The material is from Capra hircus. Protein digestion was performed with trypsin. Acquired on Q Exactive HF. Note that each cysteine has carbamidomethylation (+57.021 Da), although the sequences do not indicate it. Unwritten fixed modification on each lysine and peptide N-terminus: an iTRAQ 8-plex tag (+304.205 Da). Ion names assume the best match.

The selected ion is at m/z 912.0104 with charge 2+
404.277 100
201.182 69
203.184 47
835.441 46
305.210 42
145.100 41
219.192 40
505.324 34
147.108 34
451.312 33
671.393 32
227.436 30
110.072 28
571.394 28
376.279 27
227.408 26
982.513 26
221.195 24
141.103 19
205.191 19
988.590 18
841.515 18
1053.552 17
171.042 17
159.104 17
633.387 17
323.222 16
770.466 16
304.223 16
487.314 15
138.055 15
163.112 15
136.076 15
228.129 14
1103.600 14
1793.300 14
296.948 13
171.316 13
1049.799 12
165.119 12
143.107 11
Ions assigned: 451.312 [y(1)], 671.393 [y(3)], 770.466 [y(4)], 841.515 [y(5)], 988.590 [y(6)], 1103.600 [y(7)], 404.277 [b(1)], 505.324 [b(2)], 633.387 [b(3)], 835.441 [b(5)], 982.513 [b(6)], 1053.552 [b(7)], 487.314 [b(2)-H2O], 376.279 [a(1)], 136.076 [Imm-Y], 305.210 [intact tag]
ID: VTQSN[Deamidated]FAVGYK [high]
Mods: deamidation on N5; Chemical formula: C69[13C]14H131N19[15N]2O24; Calculated mass: 1822.0086 Da; Error: -1.3 ppm; Matched intensity: 44%; Order not shown by the fragments: G9-Y10